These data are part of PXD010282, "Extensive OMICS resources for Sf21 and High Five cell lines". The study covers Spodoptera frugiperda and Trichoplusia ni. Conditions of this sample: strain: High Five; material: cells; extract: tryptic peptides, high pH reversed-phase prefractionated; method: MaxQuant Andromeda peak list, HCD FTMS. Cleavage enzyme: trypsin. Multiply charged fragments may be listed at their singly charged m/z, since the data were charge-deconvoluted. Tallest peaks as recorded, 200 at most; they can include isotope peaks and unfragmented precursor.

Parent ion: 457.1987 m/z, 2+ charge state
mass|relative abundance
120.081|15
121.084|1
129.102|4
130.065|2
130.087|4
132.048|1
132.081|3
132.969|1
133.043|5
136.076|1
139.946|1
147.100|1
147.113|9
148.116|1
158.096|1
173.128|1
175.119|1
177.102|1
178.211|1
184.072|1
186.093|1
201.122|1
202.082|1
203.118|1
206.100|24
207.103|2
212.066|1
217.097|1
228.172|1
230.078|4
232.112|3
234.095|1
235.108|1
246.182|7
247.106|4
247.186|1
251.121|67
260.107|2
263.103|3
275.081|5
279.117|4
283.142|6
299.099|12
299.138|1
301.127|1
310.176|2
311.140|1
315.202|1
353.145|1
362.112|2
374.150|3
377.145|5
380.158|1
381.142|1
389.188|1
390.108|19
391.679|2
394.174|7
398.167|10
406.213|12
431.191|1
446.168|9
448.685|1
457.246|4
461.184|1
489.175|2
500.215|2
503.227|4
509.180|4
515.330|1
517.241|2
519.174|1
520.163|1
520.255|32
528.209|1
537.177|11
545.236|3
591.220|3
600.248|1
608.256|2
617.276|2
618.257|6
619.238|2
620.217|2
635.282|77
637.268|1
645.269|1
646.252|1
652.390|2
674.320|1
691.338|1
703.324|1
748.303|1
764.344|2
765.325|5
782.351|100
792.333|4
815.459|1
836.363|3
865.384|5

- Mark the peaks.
  y1 +K 147.113
y2 +V 246.182
y3 +C[Carbamidomethyl] 406.213
y4 +N 520.255
y5 +D 635.282
y6 +F 782.351
y6^2 391.679
b2 +MF 279.117
y1-18 129.102
y1-17 130.087
y2-18 228.172
y3-17 389.188
y4-17 503.227
y5-18 617.276
y5-17 618.257
y6-18 764.344
y6-17 765.325
a2 251.121
precursor-17^2 448.685
int. DN-28 202.082
int. DN 230.078
int. C[Carbamidomethyl]V-28 232.112
int. FD-28 235.108
int. C[Carbamidomethyl]V 260.107
int. FD 263.103
int. NC[Carbamidomethyl] 275.081
int. NC[Carbamidomethyl]V 374.150
int. FDN 377.145
int. DNC[Carbamidomethyl] 390.108
int. DNC[Carbamidomethyl]V 489.175
int. FDNC[Carbamidomethyl] 537.177
imm. F 120.081
imm. C(cam) 133.043
imm. F 13C 121.084
y1 13C 148.116
y2 13C 247.186

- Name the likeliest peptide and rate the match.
  MFDNC[Carbamidomethyl]VK, 0.99

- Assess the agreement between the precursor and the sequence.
  Theoretical m/z 457.1990; mass error -0.6 ppm.